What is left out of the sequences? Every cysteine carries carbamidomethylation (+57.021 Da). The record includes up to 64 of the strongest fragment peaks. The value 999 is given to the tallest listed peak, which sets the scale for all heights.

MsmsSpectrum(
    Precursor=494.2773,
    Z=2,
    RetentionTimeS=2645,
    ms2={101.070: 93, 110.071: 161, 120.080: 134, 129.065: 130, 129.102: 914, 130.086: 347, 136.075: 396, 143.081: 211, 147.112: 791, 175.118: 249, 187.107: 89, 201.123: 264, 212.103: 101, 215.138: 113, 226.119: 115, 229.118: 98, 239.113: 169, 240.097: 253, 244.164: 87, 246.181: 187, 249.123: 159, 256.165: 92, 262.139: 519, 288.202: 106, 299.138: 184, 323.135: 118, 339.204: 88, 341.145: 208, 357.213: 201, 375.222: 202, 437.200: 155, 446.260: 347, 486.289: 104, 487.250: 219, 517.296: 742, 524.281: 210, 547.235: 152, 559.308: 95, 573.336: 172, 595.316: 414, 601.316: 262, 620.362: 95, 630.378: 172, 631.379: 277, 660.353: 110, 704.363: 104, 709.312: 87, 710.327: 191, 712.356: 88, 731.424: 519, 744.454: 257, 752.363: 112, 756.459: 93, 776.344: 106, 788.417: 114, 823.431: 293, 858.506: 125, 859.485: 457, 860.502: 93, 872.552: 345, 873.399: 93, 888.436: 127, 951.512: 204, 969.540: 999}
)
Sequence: QQTLAAIDK
Estimated confidence: 0.99
Other candidates: none
Formula: C42H74N12O15; Calculated mass: 986.5397 Da; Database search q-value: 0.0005; Protein match: Vitellinogen open beta-sheet domain-containing protein (g.21242, A0A1B6GA61); Residues the ladder does not order: none
Peak labels:
129.102 → y1-H2O+
147.112 → y1+
517.296 → y5+
262.139 → y2+
731.424 → y7+
859.485 → y8+
595.316 → b6-H2O+
446.260 → y4+
130.086 → y1-NH3+
823.431 → b8-H2O+
201.123 → internal ID-CO
240.097 → b2-NH3+
143.081 → internal AA
524.281 → b5-H2O+
341.145 → b3-NH3+
375.222 → y3+
357.213 → y3-H2O+
630.378 → y6+
239.113 → b2-H2O+
215.138 → internal TL
229.118 → internal ID
101.070 → a1+
256.165 → internal LAA

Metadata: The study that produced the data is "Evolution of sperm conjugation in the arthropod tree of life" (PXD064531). Recorded for this sample: organism: Cuerna striata; material: spermatostyles (pooled from several males); extract: SDS-PAGE gel slice, in-gel tryptic digest; fraction: gel slice 3. The digesting enzyme was trypsin. The mass spectrometer used for acquisition was Orbitrap Fusion Lumos.